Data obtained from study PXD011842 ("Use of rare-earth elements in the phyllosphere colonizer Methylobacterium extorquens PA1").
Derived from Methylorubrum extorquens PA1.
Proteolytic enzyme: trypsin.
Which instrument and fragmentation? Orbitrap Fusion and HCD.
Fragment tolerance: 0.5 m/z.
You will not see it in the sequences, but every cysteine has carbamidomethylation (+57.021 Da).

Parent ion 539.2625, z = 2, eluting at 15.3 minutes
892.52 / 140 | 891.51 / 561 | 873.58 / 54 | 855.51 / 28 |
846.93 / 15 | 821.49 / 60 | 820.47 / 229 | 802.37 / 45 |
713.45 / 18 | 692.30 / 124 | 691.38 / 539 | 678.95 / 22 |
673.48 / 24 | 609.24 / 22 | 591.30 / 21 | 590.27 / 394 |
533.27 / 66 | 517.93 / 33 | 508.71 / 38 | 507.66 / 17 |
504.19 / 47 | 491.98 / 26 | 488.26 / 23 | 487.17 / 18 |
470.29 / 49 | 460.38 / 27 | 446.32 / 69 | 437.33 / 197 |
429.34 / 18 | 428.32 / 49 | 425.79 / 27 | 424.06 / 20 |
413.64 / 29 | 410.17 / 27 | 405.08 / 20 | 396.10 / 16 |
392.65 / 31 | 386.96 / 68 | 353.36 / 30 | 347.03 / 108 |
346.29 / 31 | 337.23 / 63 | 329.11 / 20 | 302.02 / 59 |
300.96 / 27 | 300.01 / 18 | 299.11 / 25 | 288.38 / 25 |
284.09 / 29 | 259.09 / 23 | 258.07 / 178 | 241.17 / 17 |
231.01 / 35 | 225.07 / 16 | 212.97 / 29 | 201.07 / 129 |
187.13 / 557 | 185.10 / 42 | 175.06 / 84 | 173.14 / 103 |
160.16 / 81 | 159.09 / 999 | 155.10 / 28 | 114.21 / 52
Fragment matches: a2 = 159.09, y1 = 175.06, b2 = 187.13, b3 = 258.07, y7++ = 346.29, y3 = 347.03, y4-H2O = 428.32, y9-H2O++ = 437.33, b5-H2O = 470.29, b5 = 488.26, y5 = 533.27, y6 = 590.27, y6 M+1 = 591.30, y7-H2O = 673.48, y7 = 691.38, y7 M+1 = 692.30, y8-H2O = 802.37, y8 = 820.47, y8 M+1 = 821.49, y9 = 891.51, y9 M+1 = 892.52
Matches:
* SVAETGSVGDR [99%]
Modifications: none; Formula: C42H72N14O19; Monoisotopic mass: 1076.5098 Da; Mass error: +0.6 ppm; Bond coverage: 7 of 10; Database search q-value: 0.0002; Observed mass: 1076.510 Da